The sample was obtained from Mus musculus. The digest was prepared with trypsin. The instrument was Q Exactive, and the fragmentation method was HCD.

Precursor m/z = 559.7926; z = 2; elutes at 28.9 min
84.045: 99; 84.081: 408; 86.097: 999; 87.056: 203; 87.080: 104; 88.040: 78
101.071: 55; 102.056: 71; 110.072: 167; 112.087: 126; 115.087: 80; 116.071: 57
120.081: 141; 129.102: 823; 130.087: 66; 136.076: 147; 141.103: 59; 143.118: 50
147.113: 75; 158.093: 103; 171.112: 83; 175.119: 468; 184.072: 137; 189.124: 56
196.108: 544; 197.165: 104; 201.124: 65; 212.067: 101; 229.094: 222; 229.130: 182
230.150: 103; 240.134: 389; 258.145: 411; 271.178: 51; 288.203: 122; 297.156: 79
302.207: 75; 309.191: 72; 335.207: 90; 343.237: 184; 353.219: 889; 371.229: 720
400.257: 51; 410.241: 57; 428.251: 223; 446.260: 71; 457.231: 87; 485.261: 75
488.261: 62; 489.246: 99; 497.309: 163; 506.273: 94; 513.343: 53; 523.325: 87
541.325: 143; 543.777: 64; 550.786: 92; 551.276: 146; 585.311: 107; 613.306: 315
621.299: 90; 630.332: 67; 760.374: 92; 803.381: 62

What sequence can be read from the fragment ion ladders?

With a charge of 2+, the precursor at m/z 559.7926 amounts to 1117.571 Da as a neutral molecule.

y fragments, read from the C-terminus, starting with one water and one proton (19.018):
y1 175.119: +156.101 = R
y2 288.203: +113.084 = L/I
y? 506.273: +218.070 = perhaps A + M(+15.99), or M + S (order unknown)
y? 621.299: +115.026 = D
The gap from the last y ion to the whole peptide (MH+) is 497.28, which corresponds to a gap, not read here

b ladder as read from the N-terminus, with a proton (1.007) as the base:
b2 229.094: +228.087 = perhaps M + P, or N + N (order unknown)
b? 613.306: +384.212 = a gap, not read here
Mass difference, last b ion to MH+ minus H2O: 487.26 = a gap, not read here

The complement of y 621.299 lies 269.19 from b 229.094: perhaps L/I + R (order unknown)

Together the steps give [gap 228.087][gap 269.19]D[gap 218.070]LR, with each open stretch written as its mass. Mass does not tell L from I, so L stands for either.

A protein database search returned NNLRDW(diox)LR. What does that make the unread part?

NN weighs 228.086, for the gap of 228.087.
LR weighs 269.185, for the gap of 269.19.
W(diox) weighs 218.069, for the gap of 218.070.
Total: 1117.563 Da calculated, 1117.571 Da from the precursor.

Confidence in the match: probable
Fragment assignments: L/I immonium (86.097) | a1 (87.056) | D immonium (88.040) | R-NH3 immonium (112.087) | y1-NH3 (158.093) | y1 (175.119) | b2-NH3 (212.067) | b2 (229.094) | y2-NH3 (271.178) | y2 (288.203) | y3-H2O (488.261) | y3-NH3 (489.246) | y3 (506.273) | precursor-H2O^2 (550.786) | precursor-NH3^2 (551.276) | a5 (585.311) | b5 (613.306) | y4 (621.299) | y5-NH3 (760.374)